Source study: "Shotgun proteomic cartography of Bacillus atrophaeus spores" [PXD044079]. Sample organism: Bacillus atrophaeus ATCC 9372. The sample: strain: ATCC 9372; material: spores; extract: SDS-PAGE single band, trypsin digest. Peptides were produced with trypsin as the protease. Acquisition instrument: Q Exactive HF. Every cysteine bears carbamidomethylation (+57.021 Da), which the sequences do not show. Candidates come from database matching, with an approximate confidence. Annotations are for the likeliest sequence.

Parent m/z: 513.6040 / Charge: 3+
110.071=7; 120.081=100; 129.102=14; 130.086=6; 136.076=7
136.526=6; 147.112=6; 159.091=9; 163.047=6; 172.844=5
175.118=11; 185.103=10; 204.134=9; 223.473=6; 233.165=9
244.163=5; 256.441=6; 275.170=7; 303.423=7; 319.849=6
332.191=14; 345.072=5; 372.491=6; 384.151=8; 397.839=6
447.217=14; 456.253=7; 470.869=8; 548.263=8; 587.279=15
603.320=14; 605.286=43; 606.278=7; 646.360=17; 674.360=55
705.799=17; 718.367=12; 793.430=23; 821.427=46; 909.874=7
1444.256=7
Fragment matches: 147.112 = y1 +K, 204.134 = y2 +G, 275.170 = y3 +A, 332.191 = y4 +G, 447.217 = y5 +N(+0.98), 548.263 = y6 +T, 605.286 = y7 +G, 718.367 = y8 +L, 456.253 = b4, 603.320 = b5 +F, 674.360 = b6 +A, 821.427 = b7 +F, 129.102 = y1-H2O, 130.086 = y1-NH3, 587.279 = y7-H2O, 646.360 = a6, 793.430 = a7, 120.081 = immonium F
Interpretation: RGELFAFLGTN(+0.98)GAGK (confidence 0.99)
Modified residues: deamidation on N11
Monoisotopic mass: 1537.7889 Da
Backbone bonds with an ion: 11 of 14
Protein match: Nod factor export ATP-binding protein I (BATR1942_00940, A0ABM5LTR4)
Measured neutral mass: 1537.790 Da
Residues the ladder does not order: R1-L4